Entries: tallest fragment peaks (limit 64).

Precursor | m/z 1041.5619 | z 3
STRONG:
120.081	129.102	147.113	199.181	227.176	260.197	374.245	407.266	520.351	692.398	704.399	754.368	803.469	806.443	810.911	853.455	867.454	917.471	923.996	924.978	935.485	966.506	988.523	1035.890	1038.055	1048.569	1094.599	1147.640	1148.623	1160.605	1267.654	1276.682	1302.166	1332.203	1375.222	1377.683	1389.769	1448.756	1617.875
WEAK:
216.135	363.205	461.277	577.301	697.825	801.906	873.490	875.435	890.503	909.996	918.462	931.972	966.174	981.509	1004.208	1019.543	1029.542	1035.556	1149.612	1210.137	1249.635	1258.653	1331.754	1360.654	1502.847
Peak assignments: {"147.113": "y1 +K", "260.197": "y2 +L", "407.266": "y3 +F", "520.351": "y4 +I", "692.398": "y6 +GD", "806.443": "y7 +N", "935.485": "y8 +E", "1048.569": "y9 +L", "1147.640": "y10 +V", "1276.682": "y11 +E", "1389.769": "y12 +I", "1502.847": "y13 +I", "1617.875": "y14 +D", "873.490": "y15++ +K", "1160.605": "y20++", "1210.137": "y21++ +V", "1267.654": "y22++ +D", "1375.222": "y24++ +SK", "1448.756": "y25++ +F", "966.174": "y25+++", "227.176": "b2 +II", "374.245": "b3 +F", "461.277": "b4 +S", "704.399": "b6 +KD", "803.469": "b7 +V", "890.503": "b8 +S", "1019.543": "b9 +E", "1249.635": "b11 +ET", "1377.683": "b12 +Q", "810.911": "b14++ +KD", "867.454": "b15++ +I", "923.996": "b16++ +I", "988.523": "b17++ +E", "1038.055": "b18++ +V", "1094.599": "b19++ +L", "1302.166": "b23++", "129.102": "y1-H2O", "917.471": "y8-H2O", "918.462": "y8-NH3", "801.906": "b14-H2O++", "1029.542": "b18-NH3++", "199.181": "a2", "1035.556": "precursor-H2O+++", "1035.890": "precursor-NH3+++", "216.135": "internal SK", "363.205": "internal FSK", "120.081": "Imm-F", "966.506": "y25+++ isotope"}
What it could be:
  IIFSKDVSEETQKDIIEVLENGDIFLK (almost certain, 99%)
Modified residues: none | Molecular formula: C141H228N32O47 | Theoretical neutral mass: 3121.6435 Da | Precursor mass error: +6.5 ppm | Share of listed intensity explained: 86% | Organism: Methanococcus maripaludis | Order not fixed by the main ion series: E10-T11, G22-D23

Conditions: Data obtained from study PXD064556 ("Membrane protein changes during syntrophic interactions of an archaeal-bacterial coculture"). Species in the dataset: Nitratidesulfovibrio vulgaris str. Hildenborough and Methanococcus maripaludis S2. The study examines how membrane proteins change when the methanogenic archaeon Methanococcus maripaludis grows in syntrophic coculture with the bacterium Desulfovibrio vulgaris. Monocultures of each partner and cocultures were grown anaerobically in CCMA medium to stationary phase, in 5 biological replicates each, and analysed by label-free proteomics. Protein digestion was performed with trypsin. MS2 spectra: HCD, acquired on Orbitrap Exploris 480.